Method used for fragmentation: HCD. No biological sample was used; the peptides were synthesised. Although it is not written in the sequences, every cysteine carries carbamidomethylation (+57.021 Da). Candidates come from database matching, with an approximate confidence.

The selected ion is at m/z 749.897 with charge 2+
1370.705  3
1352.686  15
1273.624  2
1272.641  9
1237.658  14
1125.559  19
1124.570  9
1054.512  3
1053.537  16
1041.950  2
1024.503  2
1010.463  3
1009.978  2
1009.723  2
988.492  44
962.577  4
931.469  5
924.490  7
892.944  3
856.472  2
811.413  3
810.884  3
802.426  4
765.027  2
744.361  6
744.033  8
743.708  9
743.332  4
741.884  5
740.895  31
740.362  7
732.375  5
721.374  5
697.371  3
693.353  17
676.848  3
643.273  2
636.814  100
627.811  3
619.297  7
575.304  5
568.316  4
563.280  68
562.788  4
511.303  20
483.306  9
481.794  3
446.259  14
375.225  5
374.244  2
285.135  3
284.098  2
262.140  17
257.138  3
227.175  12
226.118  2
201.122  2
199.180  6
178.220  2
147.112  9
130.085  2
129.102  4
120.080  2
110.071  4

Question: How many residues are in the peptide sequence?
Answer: Residue count: 13.

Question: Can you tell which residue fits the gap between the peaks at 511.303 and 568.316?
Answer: Subtraction gives 57.013, which matches the residue mass of glycine (G) (57.021).

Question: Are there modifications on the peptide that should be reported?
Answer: No reportable modification.

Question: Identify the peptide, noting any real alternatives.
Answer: LLFHGENIEALDK
Probability correct: 0.99
Next best: none

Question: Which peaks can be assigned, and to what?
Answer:
- imm. H, 110.071
- imm. F, 120.080
- y1-H2O, 129.102
- y1-NH3, 130.085
- y1, 147.112
- a2, 199.180
- b2, 227.175
- internal FH-CO, 257.138
- y2, 262.140
- internal FH, 285.135
- b3, 374.244
- y3, 375.225
- y4, 446.259
- a4, 483.306
- b4, 511.303
- b10++, 562.788
- y10++, 563.280
- b5, 568.316
- y5, 575.304
- y11-H2O++, 627.811
- y11++, 636.814
- b12++, 676.848
- y12++, 693.353
- b6, 697.371
- p-H2O++, 740.895
- y7, 802.426
- b7, 811.413
- b8, 924.490
- y8, 931.469
- y9, 988.492
- b9, 1053.537
- b10, 1124.570
- y10, 1125.559
- b11, 1237.658
- y11, 1272.641
- b12, 1352.686

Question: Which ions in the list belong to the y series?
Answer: y1, y2, y3, y4, y5, y7, y8, y9, y10, y11 and y12.